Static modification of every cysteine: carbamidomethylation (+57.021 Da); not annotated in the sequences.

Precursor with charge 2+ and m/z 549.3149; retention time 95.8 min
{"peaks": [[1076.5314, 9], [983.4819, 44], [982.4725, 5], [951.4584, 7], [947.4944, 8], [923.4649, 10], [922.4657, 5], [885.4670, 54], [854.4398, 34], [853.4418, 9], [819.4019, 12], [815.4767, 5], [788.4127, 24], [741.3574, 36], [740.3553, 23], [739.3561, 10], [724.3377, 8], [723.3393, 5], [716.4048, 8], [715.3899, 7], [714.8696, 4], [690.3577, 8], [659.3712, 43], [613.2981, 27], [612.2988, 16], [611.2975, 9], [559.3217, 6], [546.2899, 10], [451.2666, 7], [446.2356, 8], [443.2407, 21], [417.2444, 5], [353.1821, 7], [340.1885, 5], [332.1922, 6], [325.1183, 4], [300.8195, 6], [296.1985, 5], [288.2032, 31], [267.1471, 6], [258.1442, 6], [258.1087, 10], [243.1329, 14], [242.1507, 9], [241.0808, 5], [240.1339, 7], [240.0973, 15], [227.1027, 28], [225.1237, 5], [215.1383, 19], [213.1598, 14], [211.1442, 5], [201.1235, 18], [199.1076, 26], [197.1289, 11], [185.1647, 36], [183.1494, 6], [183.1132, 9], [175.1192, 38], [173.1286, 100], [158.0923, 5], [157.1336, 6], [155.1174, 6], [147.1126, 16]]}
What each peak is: y1 at 175.1192 | y2 at 288.2032 | y3 at 417.2444 | y4 at 546.2899 | y5 at 659.3712 | y6 at 788.4127 | y7 at 885.4670 | y7^2 at 443.2407 | b2 at 213.1598 | y1-NH3 at 158.0923 | a2 at 185.1647 | int LPE at 340.1885
What it could be:
1. VLPELEEIR (0.99)
Modifications: none; Chemical formula: C49H84N12O16; Monoisotopic mass: 1096.6128 Da; Mass error: +2.2 ppm; Bonds covered: 7 of 8; Source protein: Spectrin alpha chain, erythrocytic 1 (Spta1, D4A678); Neutral mass: 1096.615 Da
Another precursor seems to contribute: SIEQLEKEMLNGQK/3 at m/z 549.62, with y1 at 147.1126 | b2 at 201.1235 | y3 at 332.1922 | y4 at 446.2356 | y5 at 559.3217 | y6 at 690.3577 | y7 at 819.4019 | y8 at 947.4944

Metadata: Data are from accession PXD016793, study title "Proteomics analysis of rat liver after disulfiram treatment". The biological material was derived from Rattus norvegicus. Sample details: strain: Sprague-Dawley; material: liver; treatment: none (standard diet alone); dose: 0 mg/kg body weight; medium: standard diet; time: 12 weeks. Cleavage enzyme: trypsin. Fragmentation by HCD; spectra measured on Q Exactive.